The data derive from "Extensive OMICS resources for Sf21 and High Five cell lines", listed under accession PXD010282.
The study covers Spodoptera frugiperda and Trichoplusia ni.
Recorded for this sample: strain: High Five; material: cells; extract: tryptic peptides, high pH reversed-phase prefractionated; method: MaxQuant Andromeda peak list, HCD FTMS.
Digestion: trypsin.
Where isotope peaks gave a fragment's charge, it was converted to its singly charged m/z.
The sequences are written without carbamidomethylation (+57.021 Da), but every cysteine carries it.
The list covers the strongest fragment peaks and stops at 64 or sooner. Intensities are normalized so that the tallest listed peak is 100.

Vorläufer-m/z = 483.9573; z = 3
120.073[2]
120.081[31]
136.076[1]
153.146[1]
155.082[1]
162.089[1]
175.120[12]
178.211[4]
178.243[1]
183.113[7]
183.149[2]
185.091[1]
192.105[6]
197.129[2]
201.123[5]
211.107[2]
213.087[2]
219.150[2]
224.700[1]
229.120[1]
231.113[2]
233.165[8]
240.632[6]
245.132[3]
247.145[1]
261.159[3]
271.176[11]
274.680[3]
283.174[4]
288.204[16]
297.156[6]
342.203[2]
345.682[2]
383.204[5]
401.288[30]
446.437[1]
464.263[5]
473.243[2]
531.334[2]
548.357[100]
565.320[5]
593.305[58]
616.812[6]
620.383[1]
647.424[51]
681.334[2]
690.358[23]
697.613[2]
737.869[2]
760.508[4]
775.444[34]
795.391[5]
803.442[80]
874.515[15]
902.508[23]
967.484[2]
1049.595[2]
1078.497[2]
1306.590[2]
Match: (pyro)-EVPREPLVFIIR [0.70]
Neutral mass: 1448.850 Da
Peak annotations:
- immonium F, 120.081
- y1, 175.120
- a2, 183.113
- internal VP, 197.129
- b2, 211.107
- internal VF-CO, 219.150
- internal FI-CO, 233.165
- internal VF, 247.145
- internal FI, 261.159
- y2-NH3, 271.176
- y4++, 274.680
- y2, 288.204
- b5++, 297.156
- b6++, 345.682
- internal PRE, 383.204
- y3, 401.288
- b4, 464.263
- y4-NH3, 531.334
- y4, 548.357
- b5, 593.305
- y10++, 620.383
- y5, 647.424
- b6, 690.358
- y6, 760.508
- a7, 775.444
- b7, 803.442
- a8, 874.515
- b8, 902.508